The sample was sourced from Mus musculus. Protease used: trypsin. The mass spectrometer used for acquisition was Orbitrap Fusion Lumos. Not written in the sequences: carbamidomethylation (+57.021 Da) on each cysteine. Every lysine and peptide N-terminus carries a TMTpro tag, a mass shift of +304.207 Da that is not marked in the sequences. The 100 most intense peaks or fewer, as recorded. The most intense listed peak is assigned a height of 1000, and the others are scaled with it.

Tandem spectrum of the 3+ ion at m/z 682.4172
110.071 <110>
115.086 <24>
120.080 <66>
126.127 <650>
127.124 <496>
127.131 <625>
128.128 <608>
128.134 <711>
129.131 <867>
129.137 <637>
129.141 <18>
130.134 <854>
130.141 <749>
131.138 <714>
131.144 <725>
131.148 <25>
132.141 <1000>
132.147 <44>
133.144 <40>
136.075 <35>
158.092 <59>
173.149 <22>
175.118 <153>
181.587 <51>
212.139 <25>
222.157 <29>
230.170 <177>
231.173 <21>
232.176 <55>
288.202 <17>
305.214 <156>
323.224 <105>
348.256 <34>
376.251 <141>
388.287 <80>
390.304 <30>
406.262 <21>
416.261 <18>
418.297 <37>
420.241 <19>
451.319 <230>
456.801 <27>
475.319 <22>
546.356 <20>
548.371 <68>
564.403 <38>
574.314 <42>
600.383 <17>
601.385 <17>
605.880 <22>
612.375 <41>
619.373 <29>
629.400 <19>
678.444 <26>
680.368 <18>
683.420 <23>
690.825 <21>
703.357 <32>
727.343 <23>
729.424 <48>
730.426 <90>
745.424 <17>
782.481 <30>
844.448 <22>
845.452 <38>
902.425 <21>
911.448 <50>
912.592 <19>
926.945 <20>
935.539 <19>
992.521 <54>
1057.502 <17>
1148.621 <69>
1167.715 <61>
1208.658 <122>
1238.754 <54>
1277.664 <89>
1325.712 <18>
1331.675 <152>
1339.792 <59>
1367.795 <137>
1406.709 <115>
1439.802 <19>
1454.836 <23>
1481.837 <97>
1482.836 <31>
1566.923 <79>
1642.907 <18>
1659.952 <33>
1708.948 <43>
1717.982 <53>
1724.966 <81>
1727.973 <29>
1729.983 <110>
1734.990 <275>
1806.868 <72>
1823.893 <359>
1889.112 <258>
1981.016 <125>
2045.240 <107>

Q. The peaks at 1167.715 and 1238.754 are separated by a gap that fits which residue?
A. Taking the difference yields 71.039, in agreement with alanine (A), residue mass 71.037.

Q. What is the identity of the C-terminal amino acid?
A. That is lysine (K).

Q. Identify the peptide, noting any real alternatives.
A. APRPTIINAENLK
Match confidence: very high

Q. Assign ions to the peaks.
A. 126.127: reporter; 127.124: reporter; 127.131: reporter; 128.128: reporter; 128.134: reporter; 129.131: reporter; 129.137: reporter; 129.141: reporter; 130.134: reporter; 130.141: reporter; 131.138: reporter; 131.144: reporter; 131.148: reporter; 132.141: reporter; 132.147: reporter; 133.144: reporter; 305.214: whole tag; 348.256: a1; 376.251: b1; 451.319: y1; 564.403: y2; 612.375: b3-NH3; 629.400: b3; 678.444: y3; 1167.715: b8; 1238.754: b9; 1339.792: a10; 1367.795: b10; 1481.837: b11; 1482.836: b11 isotope; 2045.240: precursor
Probably co-isolated: AM(ox)DEERFDEAIQLR [z=3] - 175.118: y1; 288.202: y2; 416.261: y3; 600.383: y5; 729.424: y6; 844.448: y7